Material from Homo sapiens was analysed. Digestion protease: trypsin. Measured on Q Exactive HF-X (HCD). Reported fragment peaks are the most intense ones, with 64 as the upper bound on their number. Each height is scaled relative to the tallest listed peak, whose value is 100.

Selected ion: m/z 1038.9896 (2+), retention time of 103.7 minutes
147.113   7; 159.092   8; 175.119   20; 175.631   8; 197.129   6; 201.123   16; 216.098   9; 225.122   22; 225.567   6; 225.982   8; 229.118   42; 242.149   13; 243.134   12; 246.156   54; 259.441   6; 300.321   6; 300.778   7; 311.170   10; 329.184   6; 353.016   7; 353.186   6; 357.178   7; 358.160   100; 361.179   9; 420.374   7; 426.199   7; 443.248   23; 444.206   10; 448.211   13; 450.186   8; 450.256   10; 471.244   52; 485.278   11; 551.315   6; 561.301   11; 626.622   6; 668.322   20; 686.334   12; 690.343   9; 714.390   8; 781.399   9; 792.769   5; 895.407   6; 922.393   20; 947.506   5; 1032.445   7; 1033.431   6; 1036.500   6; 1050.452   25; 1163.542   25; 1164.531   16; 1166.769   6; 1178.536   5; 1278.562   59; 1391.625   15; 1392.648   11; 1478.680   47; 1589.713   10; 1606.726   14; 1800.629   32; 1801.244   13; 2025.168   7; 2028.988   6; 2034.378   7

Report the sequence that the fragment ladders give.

Precursor (2+) at m/z 1038.9896: neutral mass 2075.965 Da.

Reading the y ions from the C-terminus, with water plus a proton (19.018) as the start:
y1 175.119: +156.101 = R
y2 246.156: +71.037 = A
y3 361.179: +115.023 = D
y4 448.211: +87.032 = S
y5 561.301: +113.090 = L/I
y6 690.343: +129.042 = E
y8 922.393: +232.050 = a gap that could be C + E
y9 1050.452: +128.059 = Q
y10 1163.542: +113.090 = L/I
y11 1278.562: +115.020 = D
y13 1478.680: +200.118 = a gap that could be L/I + S, or T + V
y14 1606.726: +128.046 = Q
Last y ion to whole peptide (MH+): 470.25 = a stretch of undetermined residues

b ladder, starting at 1.007 for a proton, read from the N-terminus:
b2 243.134: +242.127 = a gap that could be E + L/I, or K + N
b3 358.160: +115.026 = D
b4 471.244: +113.084 = L/I
b6 686.334: +215.090 = a gap that could be N + T, or Q + S

The complement of y 1478.680 lies 87.03 from b 686.334: S
The complement of y 1278.562 lies 113.08 from b 686.334: L/I

Together the steps give [242.127]DLQSLDLQ[232.050]ELSDAR, with each open stretch written as its mass. L = Leu or Ile.

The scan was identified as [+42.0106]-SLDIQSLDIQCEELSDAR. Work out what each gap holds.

[+42.0106]-SL accounts for the 242.127 gap (calc. 242.127).
CE accounts for the 232.050 gap (calc. 232.052).
The whole peptide comes to 2075.968 Da, against 2075.965 measured.

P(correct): 0.99
Annotated peaks:
y1+: 175.12
int. SL: 201.12
int. QS: 216.10
b2-H2O+: 225.12
int. LD: 229.12
int. IQ: 242.15
b2+: 243.13
y2+: 246.16
int. IQS-H2O: 311.17
int. IQS: 329.18
int. DIQ: 357.18
b3+: 358.16
y3+: 361.18
a4+: 443.25
int. DIQS: 444.21
y4+: 448.21
b4+: 471.24
y5+: 561.30
b6-H2O+: 668.32
b6+: 686.33
y6+: 690.34
b7-H2O+: 781.40
y8+: 922.39
y9-H2O+: 1032.45
y9-NH3+: 1033.43
y9+: 1050.45
y10+: 1163.54
y11+: 1278.56
y13+: 1478.68
y14-NH3+: 1589.71
y14+: 1606.73